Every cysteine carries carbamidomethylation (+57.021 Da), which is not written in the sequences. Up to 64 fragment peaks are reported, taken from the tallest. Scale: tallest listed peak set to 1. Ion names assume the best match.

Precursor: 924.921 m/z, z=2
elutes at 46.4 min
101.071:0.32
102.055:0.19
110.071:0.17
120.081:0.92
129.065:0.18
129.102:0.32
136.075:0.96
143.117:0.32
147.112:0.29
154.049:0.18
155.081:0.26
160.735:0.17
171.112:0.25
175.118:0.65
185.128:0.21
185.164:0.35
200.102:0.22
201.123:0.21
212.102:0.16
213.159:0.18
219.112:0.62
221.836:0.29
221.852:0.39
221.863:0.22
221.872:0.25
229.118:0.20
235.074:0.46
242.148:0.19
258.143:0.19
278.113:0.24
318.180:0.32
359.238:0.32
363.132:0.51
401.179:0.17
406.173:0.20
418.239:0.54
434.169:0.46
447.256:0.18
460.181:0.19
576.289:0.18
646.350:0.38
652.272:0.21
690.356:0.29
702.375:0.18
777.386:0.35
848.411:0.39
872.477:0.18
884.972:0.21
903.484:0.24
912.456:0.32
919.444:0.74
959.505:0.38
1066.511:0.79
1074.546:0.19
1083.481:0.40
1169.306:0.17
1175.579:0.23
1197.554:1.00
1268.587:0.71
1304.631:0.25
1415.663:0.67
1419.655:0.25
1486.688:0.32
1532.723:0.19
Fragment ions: y(1) +R 175.118 | y(4) +AAT 418.239 | y(6) +LD 646.350 | y(8) +SD 848.411 | y(9) +A 919.444 | y(10) +F 1066.511 | y(11) +M 1197.554 | y(12) +A 1268.587 | y(13) +F 1415.663 | y(14) +A 1486.688 | b(2) +SM(+15.99) 235.074 | b(3) +Q 363.132 | b(4) +A 434.169 | b(6) +FA 652.272 | a(4) 406.173 | int(QA) 200.102 | int(DL-CO) 201.123 | int(AF) 219.112 | int(DL) 229.118 | imm(Q) 101.071 | imm(F) 120.081
Rank 1: SM(+15.99)QAFAMFASDLDAATR (firm, 99%)
Modifications: oxidation on M2 | Bonds covered: 11 of 16 | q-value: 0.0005 | Measured neutral mass: 1847.827 Da | Order taken from the database: S1-M2, S10-D11, L12-D13, A14-T16

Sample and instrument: Experimental condition: organism: Homo sapiens; material: ancient dental calculus; protein fraction: insoluble (GuHCl). For digestion, trypsin was used.